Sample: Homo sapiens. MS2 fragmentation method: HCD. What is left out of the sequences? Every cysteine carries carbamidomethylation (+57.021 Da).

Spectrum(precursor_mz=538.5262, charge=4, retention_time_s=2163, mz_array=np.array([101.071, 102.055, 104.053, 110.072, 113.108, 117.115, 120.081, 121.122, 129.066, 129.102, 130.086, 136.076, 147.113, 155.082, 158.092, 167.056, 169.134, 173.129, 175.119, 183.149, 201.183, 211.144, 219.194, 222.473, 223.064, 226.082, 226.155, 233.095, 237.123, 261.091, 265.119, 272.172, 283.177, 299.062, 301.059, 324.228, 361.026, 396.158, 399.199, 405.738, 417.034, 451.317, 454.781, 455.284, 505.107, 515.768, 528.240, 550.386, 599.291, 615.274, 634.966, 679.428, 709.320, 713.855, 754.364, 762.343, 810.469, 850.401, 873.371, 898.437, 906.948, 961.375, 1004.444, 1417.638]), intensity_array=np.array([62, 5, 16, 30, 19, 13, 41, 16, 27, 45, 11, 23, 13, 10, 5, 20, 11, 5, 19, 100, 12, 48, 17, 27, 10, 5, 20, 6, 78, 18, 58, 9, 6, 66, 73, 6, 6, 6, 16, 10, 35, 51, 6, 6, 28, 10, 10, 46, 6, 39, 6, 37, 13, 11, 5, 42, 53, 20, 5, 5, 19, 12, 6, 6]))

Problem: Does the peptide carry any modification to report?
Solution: No modifications to list.

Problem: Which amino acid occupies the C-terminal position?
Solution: K, lysine.

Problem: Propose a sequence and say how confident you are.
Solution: GAPIIGPKPTSQNQFSEHDK, very high, 99%

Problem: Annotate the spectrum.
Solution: a2 101.071, y1-H2O 129.102, y6 762.343, imm. F 120.081, y5 615.274, imm. H 110.072, b2 129.066, y15^2 850.401, y16^2 906.948, y3 399.199, y1 147.113, y12^2 709.320, y1-NH3 130.086, y4 528.240, y12 1417.638, internal GPK 283.177, y8 1004.444, internal PII 324.228, imm. E 102.055, y7-NH3 873.371, y16-NH3^2 898.437